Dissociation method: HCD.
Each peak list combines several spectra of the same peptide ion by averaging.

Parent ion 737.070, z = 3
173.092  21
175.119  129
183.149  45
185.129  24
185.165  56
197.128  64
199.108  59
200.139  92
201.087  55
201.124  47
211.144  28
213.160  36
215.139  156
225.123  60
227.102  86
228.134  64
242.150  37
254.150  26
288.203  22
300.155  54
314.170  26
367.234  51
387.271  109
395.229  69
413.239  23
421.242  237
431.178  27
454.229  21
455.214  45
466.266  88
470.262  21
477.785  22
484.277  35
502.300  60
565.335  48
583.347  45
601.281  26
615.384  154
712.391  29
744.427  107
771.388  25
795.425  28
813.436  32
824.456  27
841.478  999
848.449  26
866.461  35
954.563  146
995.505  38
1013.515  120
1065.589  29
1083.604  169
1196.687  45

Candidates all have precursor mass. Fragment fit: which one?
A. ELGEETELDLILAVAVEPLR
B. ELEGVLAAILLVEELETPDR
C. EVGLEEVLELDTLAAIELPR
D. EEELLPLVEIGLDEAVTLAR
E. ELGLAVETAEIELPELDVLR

E, namely ELGLAVETAEIELPELDVLR. The number of matched b and y ions is 3 for A, 3 for B, 2 for C, 2 for D and 19 for E.

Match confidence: 99%
Assignments: internal TA 173.09, y1 175.12, internal LP-CO 183.15, internal LA 185.13, internal VL-CO 185.17, internal PE-CO 199.11, internal AE 201.09, internal LP 211.14, internal VL 213.16, a2 215.14, b2-H2O 225.12, internal PE 227.10, internal GLA 242.15, y2 288.20, b3 300.16, internal AEI 314.17, y3 387.27, b4-H2O 395.23, b4 413.24, y7^2+ 421.24, internal ETAE 431.18, internal PELD 455.21, b5-H2O 466.27, y8^2+ 477.79, b5 484.28, y4 502.30, b6-H2O 565.34, b6 583.35, y5 615.38, b7 712.39, y6 744.43, b8-H2O 795.43, b8 813.44, y7-NH3 824.46, y7 841.48, b9-H2O 866.46, y8 954.56, b10-H2O 995.51, b10 1013.52, y9-H2O 1065.59, y9 1083.60, y10 1196.69